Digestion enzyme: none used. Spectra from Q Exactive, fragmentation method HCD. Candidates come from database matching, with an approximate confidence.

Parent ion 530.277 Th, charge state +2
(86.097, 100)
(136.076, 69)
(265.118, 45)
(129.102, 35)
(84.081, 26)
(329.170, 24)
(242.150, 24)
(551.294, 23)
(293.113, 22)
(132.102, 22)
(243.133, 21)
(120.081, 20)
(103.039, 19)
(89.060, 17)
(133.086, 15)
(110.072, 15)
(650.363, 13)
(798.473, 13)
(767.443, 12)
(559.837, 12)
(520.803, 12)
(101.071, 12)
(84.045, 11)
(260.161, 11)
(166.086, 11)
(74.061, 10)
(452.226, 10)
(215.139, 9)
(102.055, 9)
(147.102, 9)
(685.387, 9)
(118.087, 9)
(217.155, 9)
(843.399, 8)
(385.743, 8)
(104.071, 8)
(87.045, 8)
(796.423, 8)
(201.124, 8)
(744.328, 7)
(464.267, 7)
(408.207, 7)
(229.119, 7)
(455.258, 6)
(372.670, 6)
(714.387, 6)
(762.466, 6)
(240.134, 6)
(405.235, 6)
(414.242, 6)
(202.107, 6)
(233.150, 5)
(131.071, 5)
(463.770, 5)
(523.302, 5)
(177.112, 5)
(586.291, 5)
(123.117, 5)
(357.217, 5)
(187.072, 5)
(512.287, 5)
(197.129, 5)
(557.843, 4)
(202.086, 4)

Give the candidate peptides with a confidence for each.
YESINHVVV 95%

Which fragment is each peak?
| m/z | ion |
|---|---|
| 118.087 | y1+ |
| 217.155 | y2+ |
| 767.443 | y7+ |
| 293.113 | b2+ |
| 744.328 | b6+ |
| 372.670 | b6++ |
| 843.399 | b7+ |
| 265.118 | a2+ |
| 452.226 | internal-SINH |
| 84.045 | Imm-E-H2O |
| 86.097 | Imm-L/I |
| 102.055 | Imm-E |
| 110.072 | Imm-H |
| 136.076 | Imm-Y |

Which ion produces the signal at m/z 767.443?
For m/z 767.443, the assignment is y7+: the last 7 residues (SINHVVV), charge 1+.

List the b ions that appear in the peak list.
b2, b6 and b7.

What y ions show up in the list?
y1, y2 and y7.

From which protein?
Protein Hikeshi (HIKESHI, Q53FT3), residues 30 to 38.